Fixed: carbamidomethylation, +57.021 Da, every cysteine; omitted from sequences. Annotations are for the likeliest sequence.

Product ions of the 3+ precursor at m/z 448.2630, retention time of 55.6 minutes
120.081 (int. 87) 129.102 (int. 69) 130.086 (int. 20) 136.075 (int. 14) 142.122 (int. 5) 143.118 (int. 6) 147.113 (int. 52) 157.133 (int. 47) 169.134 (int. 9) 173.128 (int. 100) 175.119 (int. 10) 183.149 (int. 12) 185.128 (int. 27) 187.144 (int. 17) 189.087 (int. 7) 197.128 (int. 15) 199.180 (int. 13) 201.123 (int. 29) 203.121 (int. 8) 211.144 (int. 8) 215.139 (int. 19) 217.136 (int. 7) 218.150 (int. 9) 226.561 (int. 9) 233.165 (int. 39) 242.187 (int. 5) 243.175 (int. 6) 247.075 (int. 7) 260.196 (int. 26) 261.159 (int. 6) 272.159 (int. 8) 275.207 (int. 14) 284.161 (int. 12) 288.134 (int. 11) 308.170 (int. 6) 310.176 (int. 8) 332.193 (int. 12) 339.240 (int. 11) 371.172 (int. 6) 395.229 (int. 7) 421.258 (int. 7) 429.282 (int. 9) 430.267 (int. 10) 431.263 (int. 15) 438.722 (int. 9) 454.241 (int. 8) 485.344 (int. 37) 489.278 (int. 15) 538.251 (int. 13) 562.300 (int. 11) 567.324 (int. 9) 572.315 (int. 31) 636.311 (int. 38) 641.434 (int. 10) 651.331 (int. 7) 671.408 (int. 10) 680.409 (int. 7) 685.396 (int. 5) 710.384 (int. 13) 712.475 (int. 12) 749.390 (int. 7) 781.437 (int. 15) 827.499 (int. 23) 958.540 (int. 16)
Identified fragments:
y1	147.11
y2	275.21
y4	485.34
y4^2+	243.18
y6	641.43
y7	712.48
y8	827.50
y9	958.54
b2	201.12
b3	272.16
y1-18	129.10
y1-17	130.09
a2	173.13
internal PIK	339.24
Rank 1: SLALMDAGVPIKK
Estimated confidence: very high
Modified residues: none
Molecular formula: C60H107N15O17S
Error: -1.4 ppm
Explained intensity: 37%
Backbone bonds with an ion: 9 of 12
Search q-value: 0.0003
Protein match: Polyribonucleotide nucleotidyltransferase (pnp, H9U9Z9)
Location: 452-464
Taxon: Fervidobacterium pennivorans
Order taken from the database: S1-L2, G8-V9, P10-I11

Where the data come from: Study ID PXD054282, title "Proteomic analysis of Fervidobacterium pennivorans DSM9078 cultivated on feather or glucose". Taxon: Fervidobacterium pennivorans DSM 9078. The sample: strain: DSM 9078; genome: CP003260. The protein sample was treated with trypsin for digestion. Data acquired on Orbitrap Exploris 480.